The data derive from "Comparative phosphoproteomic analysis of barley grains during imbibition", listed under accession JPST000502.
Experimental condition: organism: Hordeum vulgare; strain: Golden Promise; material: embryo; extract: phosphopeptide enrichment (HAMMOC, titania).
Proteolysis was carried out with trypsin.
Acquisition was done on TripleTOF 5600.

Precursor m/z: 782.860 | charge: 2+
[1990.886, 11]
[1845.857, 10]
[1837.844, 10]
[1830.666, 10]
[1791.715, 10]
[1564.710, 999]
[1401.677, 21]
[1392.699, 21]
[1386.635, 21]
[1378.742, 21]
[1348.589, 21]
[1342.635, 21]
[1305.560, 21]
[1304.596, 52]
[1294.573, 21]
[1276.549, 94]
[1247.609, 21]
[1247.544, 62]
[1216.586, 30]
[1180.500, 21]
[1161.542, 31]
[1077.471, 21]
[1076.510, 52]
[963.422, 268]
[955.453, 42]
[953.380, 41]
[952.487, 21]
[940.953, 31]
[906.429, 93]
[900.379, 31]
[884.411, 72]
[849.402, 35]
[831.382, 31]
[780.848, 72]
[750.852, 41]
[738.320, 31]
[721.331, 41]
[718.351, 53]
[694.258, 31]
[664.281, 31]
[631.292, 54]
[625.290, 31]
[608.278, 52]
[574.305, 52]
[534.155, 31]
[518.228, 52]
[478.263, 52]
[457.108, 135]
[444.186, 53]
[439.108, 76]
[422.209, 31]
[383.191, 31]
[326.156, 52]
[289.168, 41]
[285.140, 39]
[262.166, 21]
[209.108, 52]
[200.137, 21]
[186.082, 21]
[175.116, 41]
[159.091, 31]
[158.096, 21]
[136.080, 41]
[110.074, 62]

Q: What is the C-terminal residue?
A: R, arginine.

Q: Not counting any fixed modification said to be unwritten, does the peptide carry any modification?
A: Nope.

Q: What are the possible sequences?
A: YPGGNLGGPAYGGDNR, confident

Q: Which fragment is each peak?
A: 175.116 [y1], 444.186 [y4-NH3], 518.228 [y5], 664.281 [y6-NH3], 831.382 [y8-H2O], 884.411 [b10], 963.422 [y10], 1076.510 [y11], 1161.542 [b13], 1247.544 [y13], 1276.549 [b14], 1304.596 [y14], 1401.677 [y15], 1564.710 [parent]